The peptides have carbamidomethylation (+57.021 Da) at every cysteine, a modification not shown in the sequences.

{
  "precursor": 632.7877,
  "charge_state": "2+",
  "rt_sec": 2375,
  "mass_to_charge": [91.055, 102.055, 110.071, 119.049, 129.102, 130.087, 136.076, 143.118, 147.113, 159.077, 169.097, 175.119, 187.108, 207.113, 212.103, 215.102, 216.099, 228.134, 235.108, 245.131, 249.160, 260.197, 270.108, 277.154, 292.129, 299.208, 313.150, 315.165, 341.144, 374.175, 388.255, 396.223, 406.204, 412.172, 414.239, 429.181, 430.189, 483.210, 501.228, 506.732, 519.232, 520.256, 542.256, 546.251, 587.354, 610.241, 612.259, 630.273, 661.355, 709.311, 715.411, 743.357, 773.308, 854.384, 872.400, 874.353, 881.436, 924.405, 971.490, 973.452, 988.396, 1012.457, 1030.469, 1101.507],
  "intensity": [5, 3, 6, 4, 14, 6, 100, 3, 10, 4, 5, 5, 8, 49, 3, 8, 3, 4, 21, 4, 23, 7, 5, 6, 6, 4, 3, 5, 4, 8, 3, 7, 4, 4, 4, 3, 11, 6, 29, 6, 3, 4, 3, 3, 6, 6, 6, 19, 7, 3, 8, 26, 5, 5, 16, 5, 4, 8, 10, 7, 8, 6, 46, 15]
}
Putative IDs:
* YAGTELEAN(-nh3)GEK 0.75
* something unlisted 0.25
Neutral mass: 1263.561 Da
Fragment annotation:
102.055,immonium E
129.102,y1-H2O+
130.087,y1-NH3+
136.076,immonium Y
147.113,y1+
159.077,int GT
207.113,a2+
235.108,b2+
292.129,b3+
315.165,y3-H2O+
430.189,y4+
501.228,y5+
506.732,y10-H2O++
542.256,y11-H2O++
612.259,y6-H2O+
630.273,y6+
743.357,y7+
854.384,y8-H2O+
872.400,y8+
973.452,y9+
1012.457,y10-H2O+
1030.469,y10+
1101.507,y11+

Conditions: Taxonomy: Segatella baroniae B14. Sample conditions: strain: B14; material: cells; medium: M2-B. Proteolytic enzyme: trypsin. Fragment spectra were generated by HCD and measured on Q Exactive HF.